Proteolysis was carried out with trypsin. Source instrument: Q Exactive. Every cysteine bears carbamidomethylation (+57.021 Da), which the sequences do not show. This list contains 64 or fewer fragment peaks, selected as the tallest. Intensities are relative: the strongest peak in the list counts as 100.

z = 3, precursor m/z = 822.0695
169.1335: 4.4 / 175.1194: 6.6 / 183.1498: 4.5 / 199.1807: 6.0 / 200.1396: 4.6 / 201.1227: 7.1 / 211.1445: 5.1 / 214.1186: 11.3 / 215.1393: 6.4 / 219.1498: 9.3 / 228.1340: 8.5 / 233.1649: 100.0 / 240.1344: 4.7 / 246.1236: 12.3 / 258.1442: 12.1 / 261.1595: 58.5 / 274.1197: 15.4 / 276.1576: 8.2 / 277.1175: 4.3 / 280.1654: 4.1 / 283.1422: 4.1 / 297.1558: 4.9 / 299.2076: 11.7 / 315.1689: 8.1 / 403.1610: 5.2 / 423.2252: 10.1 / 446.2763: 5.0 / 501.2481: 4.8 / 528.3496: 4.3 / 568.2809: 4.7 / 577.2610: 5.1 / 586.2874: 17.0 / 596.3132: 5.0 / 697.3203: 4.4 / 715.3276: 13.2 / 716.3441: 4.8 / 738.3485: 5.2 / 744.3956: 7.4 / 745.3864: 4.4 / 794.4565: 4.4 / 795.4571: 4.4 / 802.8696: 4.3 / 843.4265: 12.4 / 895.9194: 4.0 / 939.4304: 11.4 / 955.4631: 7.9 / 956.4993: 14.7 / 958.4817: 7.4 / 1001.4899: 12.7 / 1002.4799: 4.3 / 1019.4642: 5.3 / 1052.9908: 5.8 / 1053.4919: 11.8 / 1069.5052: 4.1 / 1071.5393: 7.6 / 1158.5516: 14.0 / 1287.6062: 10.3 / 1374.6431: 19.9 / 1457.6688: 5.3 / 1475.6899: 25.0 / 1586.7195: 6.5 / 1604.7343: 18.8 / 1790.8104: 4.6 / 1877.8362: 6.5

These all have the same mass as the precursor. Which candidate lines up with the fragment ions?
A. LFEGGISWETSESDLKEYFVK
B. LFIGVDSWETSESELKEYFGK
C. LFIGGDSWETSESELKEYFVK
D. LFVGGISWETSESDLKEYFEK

Best fit: D

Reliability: confident, 99%
What each peak is:
m/z 233.1649: a2
m/z 261.1595: b2
m/z 1475.6899: y12
m/z 1374.6431: y11
m/z 1604.7343: y13
m/z 586.2874: y4
m/z 274.1197: internal-SW
m/z 956.4993: y7
m/z 1158.5516: y9
m/z 715.3276: y5
m/z 843.4265: y6
m/z 246.1236: internal-SW-CO
m/z 258.1442: y2-H2O
m/z 1053.4919: y18 2+ isotope
m/z 939.4304: y15 2+
m/z 214.1186: internal-VGG
m/z 1287.6062: y10
m/z 423.2252: y3
m/z 228.1340: internal-GGI
m/z 276.1576: y2
m/z 315.1689: internal-GGIS
m/z 1071.5393: y8
m/z 201.1227: internal-IS
m/z 1586.7195: y13-H2O
m/z 1877.8362: y15
m/z 1052.9908: y18 2+
m/z 1457.6688: y12-H2O
m/z 738.3485: y12 2+
m/z 403.1610: internal-SWE
m/z 568.2809: y4-H2O
m/z 1790.8104: y14
m/z 697.3203: y5-H2O
m/z 802.8696: y13 2+
m/z 277.1175: internal-FE
m/z 895.9194: y14 2+